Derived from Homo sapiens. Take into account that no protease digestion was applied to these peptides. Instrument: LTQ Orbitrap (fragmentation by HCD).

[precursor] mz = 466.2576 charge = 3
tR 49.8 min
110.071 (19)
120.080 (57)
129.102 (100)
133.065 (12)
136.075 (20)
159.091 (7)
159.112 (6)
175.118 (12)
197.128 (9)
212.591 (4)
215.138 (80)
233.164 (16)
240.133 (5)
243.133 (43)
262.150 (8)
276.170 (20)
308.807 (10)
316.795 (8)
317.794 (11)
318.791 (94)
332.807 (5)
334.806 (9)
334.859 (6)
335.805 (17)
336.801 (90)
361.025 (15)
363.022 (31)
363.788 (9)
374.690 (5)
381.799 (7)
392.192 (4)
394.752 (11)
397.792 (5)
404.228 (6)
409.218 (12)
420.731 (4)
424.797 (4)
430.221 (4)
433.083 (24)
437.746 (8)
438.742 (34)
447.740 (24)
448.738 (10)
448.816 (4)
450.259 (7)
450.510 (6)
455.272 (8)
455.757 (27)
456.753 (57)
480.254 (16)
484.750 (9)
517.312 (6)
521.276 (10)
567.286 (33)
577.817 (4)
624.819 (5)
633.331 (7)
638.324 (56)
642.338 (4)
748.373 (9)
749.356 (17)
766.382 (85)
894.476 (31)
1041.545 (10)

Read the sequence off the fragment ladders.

The 3+ precursor ion, m/z 466.2576, has neutral mass 1395.751 Da.

Take water plus a proton (19.018) as the start and read the y series from the C-terminus:
y1 175.118: +156.100 = R
y2 262.150: +87.032 = S
y3 409.218: +147.068 = F
y4 480.254: +71.036 = A
y5 567.286: +87.032 = S
y6 638.324: +71.038 = A
y7 766.382: +128.058 = Q
y8 894.476: +128.094 = K
y9 1041.545: +147.069 = F
From the last y ion to the whole peptide (MH+): 355.21 = a gap, left open

Result: <gap 355.21>FKQASAFSR, incomplete where a mass is shown.

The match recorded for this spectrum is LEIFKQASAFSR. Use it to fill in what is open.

355.21 = LEI (calculated 355.211)
The peptide's calculated mass is 1395.751 Da.

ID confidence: near certain
Fragment assignments: 120.080: imm F, 175.118: y1, 215.138: a2, 243.133: b2, 262.150: y2, 276.170: int. FK, 374.690: y7-H2O++, 392.192: y3-NH3, 404.228: int. FKQ, 409.218: y3, 447.740: y8++, 480.254: y4, 517.312: int. IFKQ, 521.276: y9++, 567.286: y5, 577.817: y10++, 633.331: y11-H2O++, 638.324: y6, 642.338: y11++, 748.373: y7-H2O, 749.356: y7-NH3, 766.382: y7, 894.476: y8, 1041.545: y9